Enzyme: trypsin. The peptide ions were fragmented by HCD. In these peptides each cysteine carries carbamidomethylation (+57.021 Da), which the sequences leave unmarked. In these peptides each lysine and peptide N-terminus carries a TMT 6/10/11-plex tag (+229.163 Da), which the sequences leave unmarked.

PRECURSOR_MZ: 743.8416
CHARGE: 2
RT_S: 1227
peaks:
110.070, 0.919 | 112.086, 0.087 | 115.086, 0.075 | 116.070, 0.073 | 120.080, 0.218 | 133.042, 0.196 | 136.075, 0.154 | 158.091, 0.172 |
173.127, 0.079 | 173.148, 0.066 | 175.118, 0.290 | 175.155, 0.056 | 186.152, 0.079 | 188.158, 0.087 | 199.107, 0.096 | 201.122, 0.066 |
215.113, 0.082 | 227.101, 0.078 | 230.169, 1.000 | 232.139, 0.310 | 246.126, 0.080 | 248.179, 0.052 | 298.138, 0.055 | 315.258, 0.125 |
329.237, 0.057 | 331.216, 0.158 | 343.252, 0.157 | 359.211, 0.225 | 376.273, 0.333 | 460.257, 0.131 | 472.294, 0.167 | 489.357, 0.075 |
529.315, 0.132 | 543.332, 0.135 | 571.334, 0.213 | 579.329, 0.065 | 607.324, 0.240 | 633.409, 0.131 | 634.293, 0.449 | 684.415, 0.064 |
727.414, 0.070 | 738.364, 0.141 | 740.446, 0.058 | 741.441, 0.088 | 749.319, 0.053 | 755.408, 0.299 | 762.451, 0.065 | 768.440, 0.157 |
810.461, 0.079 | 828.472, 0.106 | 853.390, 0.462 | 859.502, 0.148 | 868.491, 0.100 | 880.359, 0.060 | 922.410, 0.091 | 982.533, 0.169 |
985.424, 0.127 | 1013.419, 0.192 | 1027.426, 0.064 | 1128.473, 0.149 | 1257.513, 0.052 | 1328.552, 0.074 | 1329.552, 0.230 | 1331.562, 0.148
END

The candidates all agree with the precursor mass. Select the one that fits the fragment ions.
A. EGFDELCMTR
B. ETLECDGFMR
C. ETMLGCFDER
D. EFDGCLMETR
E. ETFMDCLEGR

Candidate E: ETFMDCLEGR.

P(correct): 0.99
Annotation:
112.09 → imm(R-NH3)
120.08 → imm(F)
133.04 → imm(C(cam))
158.09 → y1-NH3
175.12 → y1
215.11 → y2-NH3
230.17 → cleaved tag
232.14 → y2
331.22 → a1
359.21 → b1
460.26 → b2
579.33 → a3
607.32 → b3
634.29 → y5
738.36 → b4
749.32 → y6
853.39 → b5
880.36 → y7
985.42 → a6
1013.42 → b6
1027.43 → y8
1128.47 → y9